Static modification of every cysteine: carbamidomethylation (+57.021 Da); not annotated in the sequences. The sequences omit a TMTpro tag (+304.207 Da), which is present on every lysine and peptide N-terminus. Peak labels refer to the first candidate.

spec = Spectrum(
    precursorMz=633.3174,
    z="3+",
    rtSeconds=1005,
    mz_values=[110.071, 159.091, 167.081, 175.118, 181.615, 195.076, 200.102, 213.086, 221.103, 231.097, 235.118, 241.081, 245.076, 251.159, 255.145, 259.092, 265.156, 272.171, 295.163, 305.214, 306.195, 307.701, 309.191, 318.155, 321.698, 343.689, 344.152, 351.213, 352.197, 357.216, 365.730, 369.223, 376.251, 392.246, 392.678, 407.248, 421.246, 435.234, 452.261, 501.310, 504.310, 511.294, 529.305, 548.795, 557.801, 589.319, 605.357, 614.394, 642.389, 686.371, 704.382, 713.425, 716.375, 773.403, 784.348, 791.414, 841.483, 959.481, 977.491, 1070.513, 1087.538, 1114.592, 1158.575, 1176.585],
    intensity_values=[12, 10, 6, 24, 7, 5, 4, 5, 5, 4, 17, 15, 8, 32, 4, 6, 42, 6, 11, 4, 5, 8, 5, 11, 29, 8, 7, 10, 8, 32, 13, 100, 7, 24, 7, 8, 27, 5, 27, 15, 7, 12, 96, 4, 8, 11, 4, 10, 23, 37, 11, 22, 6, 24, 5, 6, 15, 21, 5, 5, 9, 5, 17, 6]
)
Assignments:
- 175.118: y1+ +R
- 272.171: y2+ +P
- 369.223: y3+ +P
- 344.152: y5++ +HT(ph)
- 784.348: y6+ +P
- 392.678: y6++
- 392.246: b1+ +S
- 529.305: b2+ +H
- 265.156: b2++
- 642.389: b3+ +I
- 321.698: b3++
- 713.425: b4+ +A
- 357.216: b4++
- 841.483: b5+ +Q
- 421.246: b5++
- 1114.592: b7+ +WS
- 557.801: b7++
- 255.145: y2-NH3+
- 351.213: y3-H2O+
- 352.197: y3-NH3+
- 452.261: y4-H3PO4+
- 589.319: y5-H3PO4+
- 295.163: y5-H3PO4++
- 686.371: y6-H3PO4+
- 343.689: y6-H3PO4++
- 773.403: y7-H3PO4+
- 959.481: y8-H3PO4+
- 1087.538: y9-H3PO4+
- 1158.575: y10-H3PO4+
- 511.294: b2-H2O+
- 548.795: b7-H2O++
- 716.375: b10-H3PO4++
- 501.310: a2+
- 614.394: a3+
- 200.102: AQ internal
- 235.118: PH internal
- 110.071: imm(H)
- 159.091: imm(W)
- 305.214: cleaved tag
Top candidate: SHIAQWSPHT(ph)PPR
Match confidence: firm
Modified residues: phosphorylation on T10; Formula: C76[13C]7H126N23[15N]2O24P; Monoisotopic mass: 1896.9321 Da; Explained intensity: 79%; Bond coverage: 10 of 12; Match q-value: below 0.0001; Protein match: Interleukin-6 receptor subunit beta (IL6ST, P40189); Position in protein: 661-673; Taxon: Homo sapiens; Neutral mass: 1896.930 Da; Order taken from the database: W6-S7, H9-T10

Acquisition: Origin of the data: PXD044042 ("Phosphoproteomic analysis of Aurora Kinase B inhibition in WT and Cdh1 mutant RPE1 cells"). The material is from Homo sapiens. Proteolysis: trypsin. Instrument and fragmentation method: Orbitrap Eclipse, HCD.